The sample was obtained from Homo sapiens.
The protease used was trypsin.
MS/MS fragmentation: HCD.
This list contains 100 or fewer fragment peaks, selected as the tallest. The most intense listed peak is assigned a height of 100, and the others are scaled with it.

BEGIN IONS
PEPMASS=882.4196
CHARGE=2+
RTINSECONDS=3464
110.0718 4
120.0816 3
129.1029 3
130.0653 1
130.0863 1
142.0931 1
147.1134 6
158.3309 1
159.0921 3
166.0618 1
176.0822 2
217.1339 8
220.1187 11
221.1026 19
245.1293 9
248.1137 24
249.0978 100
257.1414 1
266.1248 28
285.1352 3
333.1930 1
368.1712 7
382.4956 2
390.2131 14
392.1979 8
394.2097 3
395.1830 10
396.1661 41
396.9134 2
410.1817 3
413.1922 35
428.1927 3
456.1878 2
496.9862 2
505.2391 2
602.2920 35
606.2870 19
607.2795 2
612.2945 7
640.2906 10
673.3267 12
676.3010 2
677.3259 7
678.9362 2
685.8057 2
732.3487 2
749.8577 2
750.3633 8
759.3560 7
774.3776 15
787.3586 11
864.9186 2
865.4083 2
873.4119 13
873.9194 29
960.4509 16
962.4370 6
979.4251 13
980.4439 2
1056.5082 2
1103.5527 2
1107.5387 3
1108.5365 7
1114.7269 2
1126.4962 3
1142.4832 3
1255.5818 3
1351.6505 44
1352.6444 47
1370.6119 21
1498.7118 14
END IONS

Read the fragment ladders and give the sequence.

Precursor at m/z 882.4196 and 2+, hence neutral mass 1762.825 Da.

y ladder, starting at 19.018 for water plus a proton, read from the C-terminus:
y1 147.1134: +128.0956 = K
y2 333.1930: +186.0796 = W
y3 390.2131: +57.0201 = G
y4 505.2391: +115.0260 = D
y5 602.2920: +97.0529 = P
y6 673.3267: +71.0347 = A
y7 774.3776: +101.0509 = T
y8 960.4509: +186.0733 = W
y9 1107.5387: +147.0878 = F
y11 1351.6505: +244.1118 = a mass that would fit F + P, or L/I + M
y12 1498.7118: +147.0613 = F
Subtract the last y ion from the whole peptide (MH+): 265.12 = a mass that would fit H + Q

b-ion series, N-terminus onward, starting at 1.007 (a proton):
b2 266.1248: +265.1175 = a mass that would fit H + Q
b3 413.1922: +147.0674 = F

These steps get as far as [gap 265.1175]F[gap 244.1118]FWTAPDGWK, leaving the gaps open.

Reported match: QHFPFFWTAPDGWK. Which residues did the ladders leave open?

265.1175 Da is QH, whose residues add up to 265.117.
244.1118 Da is PF, whose residues add up to 244.121.
Total: 1762.826 Da calculated, 1762.825 Da from the precursor.

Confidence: 0.99
Matched peaks:
* 147.11 = y1
* 333.19 = y2
* 390.21 = y3
* 505.24 = y4
* 602.29 = y5
* 673.33 = y6
* 774.38 = y7
* 960.45 = y8
* 1107.54 = y9
* 1351.65 = y11
* 1498.71 = y12
* 749.86 = y12++
* 266.12 = b2
* 413.19 = b3
* 129.10 = y1-H2O
* 130.09 = y1-NH3
* 248.11 = b2-H2O
* 249.10 = b2-NH3
* 395.18 = b3-H2O
* 396.17 = b3-NH3
* 640.29 = b5-NH3
* 787.36 = b6-NH3
* 873.41 = prec-H2O++
* 873.92 = prec-NH3++
* 217.13 = internal-FP-CO
* 245.13 = internal-FP
* 257.14 = internal-HF-CO
* 285.14 = internal-HF
* 392.20 = internal-FPF
* 456.19 = internal-PDGW
* 750.36 = internal-PFFWTA
* 110.07 = imm. H
* 120.08 = imm. F
* 159.09 = imm. W
* 1352.64 = y11 M+1